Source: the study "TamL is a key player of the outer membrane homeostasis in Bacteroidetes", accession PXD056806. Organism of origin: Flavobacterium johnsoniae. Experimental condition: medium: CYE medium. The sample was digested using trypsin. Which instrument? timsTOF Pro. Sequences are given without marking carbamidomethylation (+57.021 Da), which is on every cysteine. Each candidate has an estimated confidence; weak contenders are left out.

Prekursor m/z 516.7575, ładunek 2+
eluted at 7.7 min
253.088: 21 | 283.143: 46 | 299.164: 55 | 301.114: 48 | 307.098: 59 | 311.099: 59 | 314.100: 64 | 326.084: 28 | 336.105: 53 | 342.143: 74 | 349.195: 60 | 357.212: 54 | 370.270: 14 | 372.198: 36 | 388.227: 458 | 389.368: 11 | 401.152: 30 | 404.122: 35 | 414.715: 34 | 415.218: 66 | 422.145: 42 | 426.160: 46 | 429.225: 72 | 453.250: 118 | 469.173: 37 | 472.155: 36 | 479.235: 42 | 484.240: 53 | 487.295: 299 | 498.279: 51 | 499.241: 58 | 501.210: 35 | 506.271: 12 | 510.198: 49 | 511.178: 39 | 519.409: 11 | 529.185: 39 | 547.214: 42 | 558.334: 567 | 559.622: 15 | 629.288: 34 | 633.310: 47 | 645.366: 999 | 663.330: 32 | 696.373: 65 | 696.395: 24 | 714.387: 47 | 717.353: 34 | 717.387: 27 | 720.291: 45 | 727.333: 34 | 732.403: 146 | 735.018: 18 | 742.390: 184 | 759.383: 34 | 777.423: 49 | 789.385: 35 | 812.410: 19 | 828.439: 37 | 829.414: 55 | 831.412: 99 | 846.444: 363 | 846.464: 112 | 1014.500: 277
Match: GENSSAVVNR (confident)
Monoisotopic mass: 1031.4996 Da | Precursor error: +0.8 ppm | Bonds covered: 6 of 9 | Source protein: Cobalt-zinc-cadmium resistance protein CzcA (SAMN05444388_104237, A0A1M5MNE7) | Protein positions: 297-306 | Observed mass: 1031.500 Da
Peaks accounted for:
253.088: 21 = ? | 283.143: 46 = ? | 299.164: 55 = ? | 301.114: 48 = b3 | 307.098: 59 = ? | 311.099: 59 = ? | 314.100: 64 = ? | 326.084: 28 = ? | 336.105: 53 = ? | 342.143: 74 = ? | 349.195: 60 = ? | 357.212: 54 = internal SAVV | 370.270: 14 = ? | 372.198: 36 = ? | 388.227: 458 = y3 | 389.368: 11 = ? | 401.152: 30 = ? | 404.122: 35 = ? | 414.715: 34 = y8-H2O^2 | 415.218: 66 = y8-NH3^2 | 422.145: 42 = ? | 426.160: 46 = ? | 429.225: 72 = ? | 453.250: 118 = ? | 469.173: 37 = ? | 472.155: 36 = ? | 479.235: 42 = y9-H2O^2 | 484.240: 53 = ? | 487.295: 299 = y4 | 498.279: 51 = ? | 499.241: 58 = ? | 501.210: 35 = ? | 506.271: 12 = ? | 510.198: 49 = ? | 511.178: 39 = ? | 519.409: 11 = ? | 529.185: 39 = b6-NH3 | 547.214: 42 = ? | 558.334: 567 = y5 | 559.622: 15 = ? | 629.288: 34 = ? | 633.310: 47 = ? | 645.366: 999 = y6 | 663.330: 32 = ? | 696.373: 65 = ? | 696.395: 24 = ? | 714.387: 47 = y7-H2O | 717.353: 34 = ? | 717.387: 27 = ? | 720.291: 45 = ? | 727.333: 34 = b8-NH3 | 732.403: 146 = y7 | 735.018: 18 = ? | 742.390: 184 = ? | 759.383: 34 = ? | 777.423: 49 = ? | 789.385: 35 = ? | 812.410: 19 = ? | 828.439: 37 = y8-H2O | 829.414: 55 = y8-NH3 | 831.412: 99 = ? | 846.444: 363 = y8 | 846.464: 112 = ? | 1014.500: 277 = ?